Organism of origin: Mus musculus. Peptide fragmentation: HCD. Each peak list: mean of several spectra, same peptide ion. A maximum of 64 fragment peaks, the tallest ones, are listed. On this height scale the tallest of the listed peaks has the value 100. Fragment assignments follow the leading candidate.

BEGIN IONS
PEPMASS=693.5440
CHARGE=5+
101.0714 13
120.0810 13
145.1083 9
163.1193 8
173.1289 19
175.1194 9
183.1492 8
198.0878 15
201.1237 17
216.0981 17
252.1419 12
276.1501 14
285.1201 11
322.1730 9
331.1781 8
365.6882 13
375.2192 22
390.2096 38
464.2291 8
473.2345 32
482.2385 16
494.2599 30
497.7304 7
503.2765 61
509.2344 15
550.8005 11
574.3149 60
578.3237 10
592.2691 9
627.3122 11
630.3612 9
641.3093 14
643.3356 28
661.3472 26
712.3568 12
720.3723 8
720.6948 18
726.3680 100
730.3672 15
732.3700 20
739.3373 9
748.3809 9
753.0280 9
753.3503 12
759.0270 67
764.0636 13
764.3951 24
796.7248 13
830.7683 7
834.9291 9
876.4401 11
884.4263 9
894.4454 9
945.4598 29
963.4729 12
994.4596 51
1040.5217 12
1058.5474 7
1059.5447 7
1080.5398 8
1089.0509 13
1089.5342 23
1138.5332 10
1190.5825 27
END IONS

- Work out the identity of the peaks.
  175.1194 y1, 390.2096 y3, 592.2691 y5, 739.3373 y6, 994.4596 y9, 497.7304 y9^2+, 1190.5825 y11, 759.0270 y20^3+, 796.7248 y21^3+, 276.1501 b1, 375.2192 b2, 503.2765 b3, 574.3149 b4, 661.3472 b5, 748.3809 b6, 876.4401 b7, 963.4729 b8, 834.9291 y15-H3PO4^2+, 1040.5217 y19-H3PO4^2+, 1089.0509 y20-H3PO4^2+, 643.3356 b5-H2O, 730.3672 b6-H2O, 945.4598 b8-H2O, 1058.5474 b9-H2O, 173.1289 int SL-CO, 198.0878 int SQ-H2O, 201.1237 int SL, 216.0981 int SQ, 509.2344 int PPAQD, 101.0714 immonium Q, 120.0810 immonium F, 145.1083 tag ion, 1059.5447 b9-H2O isotope, 1089.5342 y20-H3PO4^2+ isotope

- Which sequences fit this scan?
  [iTRAQ4plex]-MVQASSQSLLPPAQDRPRS[Phospho]PVPSAFSDQSR
Estimated probability: 99%

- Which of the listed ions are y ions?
  y1, y3, y5, y6, y9, y11, y20 and y21.